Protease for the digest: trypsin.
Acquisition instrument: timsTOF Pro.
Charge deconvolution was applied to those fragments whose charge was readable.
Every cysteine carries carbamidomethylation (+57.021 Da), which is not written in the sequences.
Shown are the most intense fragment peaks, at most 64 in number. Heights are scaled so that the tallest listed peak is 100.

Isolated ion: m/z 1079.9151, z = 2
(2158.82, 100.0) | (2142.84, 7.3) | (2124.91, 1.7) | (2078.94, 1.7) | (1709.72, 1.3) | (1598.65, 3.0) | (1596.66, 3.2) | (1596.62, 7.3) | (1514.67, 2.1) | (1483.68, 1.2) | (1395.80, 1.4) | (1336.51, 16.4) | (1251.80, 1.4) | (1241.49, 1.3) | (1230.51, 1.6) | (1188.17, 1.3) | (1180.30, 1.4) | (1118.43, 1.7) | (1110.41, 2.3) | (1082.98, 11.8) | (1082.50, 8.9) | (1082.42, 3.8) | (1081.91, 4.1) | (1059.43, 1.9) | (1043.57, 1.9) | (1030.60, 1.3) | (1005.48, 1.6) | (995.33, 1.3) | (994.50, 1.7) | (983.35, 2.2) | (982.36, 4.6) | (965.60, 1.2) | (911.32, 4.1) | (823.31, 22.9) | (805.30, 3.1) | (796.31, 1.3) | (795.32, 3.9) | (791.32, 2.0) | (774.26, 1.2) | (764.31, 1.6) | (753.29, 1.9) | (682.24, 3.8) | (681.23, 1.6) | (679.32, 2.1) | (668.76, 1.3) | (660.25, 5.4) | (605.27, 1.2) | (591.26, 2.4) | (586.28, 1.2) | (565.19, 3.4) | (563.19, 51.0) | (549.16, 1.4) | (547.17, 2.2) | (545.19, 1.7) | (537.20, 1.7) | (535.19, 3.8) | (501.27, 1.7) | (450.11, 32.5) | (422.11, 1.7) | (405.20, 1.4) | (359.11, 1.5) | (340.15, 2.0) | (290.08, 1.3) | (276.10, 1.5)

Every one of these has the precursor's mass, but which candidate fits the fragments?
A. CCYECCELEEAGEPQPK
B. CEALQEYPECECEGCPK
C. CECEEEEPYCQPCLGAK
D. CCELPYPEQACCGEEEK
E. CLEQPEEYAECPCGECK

Answer: D

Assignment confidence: confident, 99%
Peak annotations:
  405.20 y3
  591.26 y5
  911.32 y7
  982.36 y8
  1110.41 y9
  1336.51 y11
  668.76 y11 2+
  1596.62 y13
  1709.72 y14
  450.11 b3
  563.19 b4
  660.25 b5
  823.31 b6
  545.19 b4-H2O
  805.30 b6-H2O
  1230.51 b10-H2O
  422.11 a3
  2158.82 p
  290.08 int CE